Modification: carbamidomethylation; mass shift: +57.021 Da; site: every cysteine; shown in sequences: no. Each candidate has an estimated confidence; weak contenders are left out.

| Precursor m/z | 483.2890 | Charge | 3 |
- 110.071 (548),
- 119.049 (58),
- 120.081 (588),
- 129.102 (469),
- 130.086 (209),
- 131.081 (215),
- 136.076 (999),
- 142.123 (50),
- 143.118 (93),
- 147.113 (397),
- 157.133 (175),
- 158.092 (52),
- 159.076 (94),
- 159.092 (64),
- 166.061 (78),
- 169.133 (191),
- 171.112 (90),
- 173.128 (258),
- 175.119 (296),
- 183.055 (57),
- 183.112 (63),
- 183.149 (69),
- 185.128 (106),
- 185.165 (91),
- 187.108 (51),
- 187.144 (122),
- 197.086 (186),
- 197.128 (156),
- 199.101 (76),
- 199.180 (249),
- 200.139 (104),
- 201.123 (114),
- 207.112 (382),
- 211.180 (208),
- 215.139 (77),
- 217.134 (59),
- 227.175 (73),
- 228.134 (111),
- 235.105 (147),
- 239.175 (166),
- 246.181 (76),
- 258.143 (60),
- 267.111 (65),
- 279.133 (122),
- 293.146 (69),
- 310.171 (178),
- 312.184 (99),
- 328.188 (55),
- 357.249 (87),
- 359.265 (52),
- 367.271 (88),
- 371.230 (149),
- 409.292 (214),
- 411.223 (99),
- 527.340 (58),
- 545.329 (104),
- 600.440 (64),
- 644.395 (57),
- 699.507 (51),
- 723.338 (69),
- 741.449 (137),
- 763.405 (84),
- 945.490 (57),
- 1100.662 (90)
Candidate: YALTGNEVLKIVK (very high)
Mods: none; Calculated mass: 1446.8446 Da; Mass error: +0.4 ppm; Share of listed intensity explained: 30%; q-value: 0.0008; Residues whose order the peaks leave open: Y1-A2, T4-E7, L9-K10
Fragment assignments:
ion	m/z
y1	147.113
y2	246.181
y3	359.265
y5	600.440
y6	699.507
y10	1100.662
b2	235.105
y1-18	129.102
y1-17	130.086
a2	207.112
imm Y	136.076

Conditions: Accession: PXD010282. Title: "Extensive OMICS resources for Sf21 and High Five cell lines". The study's record names Spodoptera frugiperda and Trichoplusia ni. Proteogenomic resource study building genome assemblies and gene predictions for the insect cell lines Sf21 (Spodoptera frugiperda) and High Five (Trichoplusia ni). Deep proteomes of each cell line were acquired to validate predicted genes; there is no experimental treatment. Sample details: strain: Sf21; material: cells; extract: tryptic peptides, high pH reversed-phase prefractionated; method: MaxQuant Andromeda peak list, HCD FTMS. Cleavage enzyme: trypsin. These are deconvoluted peaks, so an ion of higher charge, the precursor included, can appear at its 1+ m/z.